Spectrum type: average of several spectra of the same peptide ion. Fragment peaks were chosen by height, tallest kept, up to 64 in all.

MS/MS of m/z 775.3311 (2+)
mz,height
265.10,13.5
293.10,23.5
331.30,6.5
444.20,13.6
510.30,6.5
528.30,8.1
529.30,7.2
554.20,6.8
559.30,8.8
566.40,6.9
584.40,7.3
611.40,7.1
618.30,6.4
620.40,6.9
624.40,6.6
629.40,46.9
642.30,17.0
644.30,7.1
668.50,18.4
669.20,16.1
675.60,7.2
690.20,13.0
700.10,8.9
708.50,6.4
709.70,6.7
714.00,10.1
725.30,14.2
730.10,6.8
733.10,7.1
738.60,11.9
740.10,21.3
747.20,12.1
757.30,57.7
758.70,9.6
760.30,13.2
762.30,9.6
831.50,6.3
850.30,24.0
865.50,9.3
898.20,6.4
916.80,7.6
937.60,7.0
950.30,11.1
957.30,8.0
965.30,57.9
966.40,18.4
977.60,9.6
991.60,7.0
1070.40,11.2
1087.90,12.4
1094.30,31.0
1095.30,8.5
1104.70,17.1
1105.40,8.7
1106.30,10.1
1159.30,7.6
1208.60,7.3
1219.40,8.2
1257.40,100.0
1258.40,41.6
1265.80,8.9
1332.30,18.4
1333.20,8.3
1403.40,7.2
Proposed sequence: YEYEDC[+57.0215]MDLIAK (high)
Modified residues: carbamidomethylation on C6 | Molecular formula: C67H100N14O24S2 | From protein: Probable citrate synthase, mitochondrial (cit1, Q10306) | Location: 216-227 | Order taken from the database: Y1-E2
Matched peaks: 265.10 a2 | 293.10 b2 | 331.30 y3 | 444.20 y4 | 559.30 y5 | 629.40 y10^2+ | 690.20 y6 | 700.10 b5 | 850.30 y7 | 965.30 y8 | 966.40 y8 isotope | 1094.30 y9 | 1095.30 y9 isotope | 1106.30 b8 | 1219.40 b9 | 1257.40 y10 | 1258.40 y10 isotope | 1332.30 b10 | 1333.20 b10 isotope | 1403.40 b11

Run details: Sampled organism(s): Schizosaccharomyces pombe. Which fragmentation method? CID. The fragment scans are low resolution (about ±0.5 m/z).